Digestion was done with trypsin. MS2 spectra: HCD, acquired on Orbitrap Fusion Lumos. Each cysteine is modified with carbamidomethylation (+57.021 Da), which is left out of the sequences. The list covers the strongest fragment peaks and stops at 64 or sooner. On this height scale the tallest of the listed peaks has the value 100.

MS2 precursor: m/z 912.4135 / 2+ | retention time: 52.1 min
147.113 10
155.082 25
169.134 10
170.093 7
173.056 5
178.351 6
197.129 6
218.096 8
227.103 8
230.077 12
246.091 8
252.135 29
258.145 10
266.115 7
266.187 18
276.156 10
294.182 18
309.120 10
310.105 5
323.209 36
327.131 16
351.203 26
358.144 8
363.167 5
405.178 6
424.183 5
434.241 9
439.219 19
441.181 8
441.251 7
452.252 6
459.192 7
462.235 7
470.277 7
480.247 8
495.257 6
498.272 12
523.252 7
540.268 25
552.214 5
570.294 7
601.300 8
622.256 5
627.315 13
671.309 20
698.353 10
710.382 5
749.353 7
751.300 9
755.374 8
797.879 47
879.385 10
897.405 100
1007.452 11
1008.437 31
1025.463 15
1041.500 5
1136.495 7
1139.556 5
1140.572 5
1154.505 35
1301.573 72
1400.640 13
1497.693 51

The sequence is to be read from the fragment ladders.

For the precursor at m/z 912.4135 in charge state 2+, the neutral mass is 1822.812 Da.

Start at 19.018 (water plus a proton) and follow the y series from the C-terminus:
y1 147.113: +128.095 = K
y2 276.156: +129.043 = E
y3 439.219: +163.063 = Y
y4 540.268: +101.049 = T
y5 671.309: +131.041 = M
y7 897.405: +226.096 = a gap (could be E + P, in either order)
y8 1025.463: +128.058 = Q
y9 1154.505: +129.042 = E
y10 1301.573: +147.068 = F
y11 1400.640: +99.067 = V
y12 1497.693: +97.053 = P
What is left from the last y ion to MH+: 326.13 = a mass that would fit Y + Y

Stepping through the b ions from the N-terminus, beginning from a proton (1.007):
b 173.056: +172.049 = a gap (could be D + G, in either order)
b 230.077: +57.021 = G
b 327.131: +97.054 = P
b 424.183: +97.052 = P
b 523.252: +99.069 = V

That gives (172.049 Da)GPPVFEQ(226.096 Da)MTYEK; these steps do not settle the rest.

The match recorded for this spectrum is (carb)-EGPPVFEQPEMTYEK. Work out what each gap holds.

- (carb)-E: calculated 172.048, observed 172.049
- PE: calculated 226.095, observed 226.096
Calculated mass 1822.808 Da; observed 1822.812 Da.

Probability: 90%
What each peak is: y1 147.11, int. GP 155.08, int. PV-28 169.13, b1 173.06, int. PV 197.13, int. PE 227.10, b2 230.08, int. GPP 252.14, y2-18 258.15, y2 276.16, int. PPV 294.18, b3-18 309.12, b3 327.13, int. GPPV 351.20, int. PEM 358.14, int. FEQ 405.18, b4 424.18, y3 439.22, int. PPVF 441.25, int. PEMT 459.19, a5 495.26, b5 523.25, y4 540.27, int. PPVFE 570.29, int. PVFEQ 601.30, int. PEMTY 622.26, y5 671.31, int. PPVFEQ 698.35, y12(2+) 749.35, int. PEMTYE 751.30, y13(2+) 797.88, y7 897.41, b9-17 1007.45, y8-17 1008.44, y8 1025.46, b10-17 1136.50, y9 1154.51, y10 1301.57, y11 1400.64, y12 1497.69